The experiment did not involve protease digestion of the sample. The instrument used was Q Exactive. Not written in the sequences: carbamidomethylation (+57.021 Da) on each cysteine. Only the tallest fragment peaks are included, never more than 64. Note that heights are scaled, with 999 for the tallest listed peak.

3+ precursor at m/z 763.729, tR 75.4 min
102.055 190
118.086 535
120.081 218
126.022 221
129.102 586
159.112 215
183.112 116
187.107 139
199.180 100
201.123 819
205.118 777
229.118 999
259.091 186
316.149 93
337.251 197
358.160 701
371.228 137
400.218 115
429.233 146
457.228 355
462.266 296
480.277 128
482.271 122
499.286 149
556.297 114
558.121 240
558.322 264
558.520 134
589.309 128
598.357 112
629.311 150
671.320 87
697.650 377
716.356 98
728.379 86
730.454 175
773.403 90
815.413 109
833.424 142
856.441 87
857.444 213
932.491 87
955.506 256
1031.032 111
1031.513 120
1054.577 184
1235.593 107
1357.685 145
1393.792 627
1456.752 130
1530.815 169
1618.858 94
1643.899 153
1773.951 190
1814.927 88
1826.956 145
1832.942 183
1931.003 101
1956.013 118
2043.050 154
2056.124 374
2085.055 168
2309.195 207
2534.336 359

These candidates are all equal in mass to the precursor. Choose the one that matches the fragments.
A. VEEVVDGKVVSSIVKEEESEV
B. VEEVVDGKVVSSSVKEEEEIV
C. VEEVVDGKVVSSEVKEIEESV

C, i.e. VEEVVDGKVVSSEVKEIEESV.

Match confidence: 99%
What each peak is:
immonium E: 102.055
y1: 118.086
y2-H2O: 187.107
a2: 201.123
y2: 205.118
b2: 229.118
int. EE: 259.091
y3-H2O: 316.149
b3: 358.160
int. KEI: 371.228
int. VDGK: 400.218
a4: 429.233
b4: 457.228
b5: 556.297
b6: 671.320
y7-H2O: 815.413
y7: 833.424
b8: 856.441
b16++: 857.444
y8: 932.491
b9: 955.506
y19++: 1031.032
b10: 1054.577
y11: 1235.593
b13: 1357.685
b14: 1456.752
y15: 1618.858
y17-H2O: 1814.927
b17: 1826.956
y17: 1832.942
b18: 1956.013
y19-H2O: 2043.050
b19: 2085.055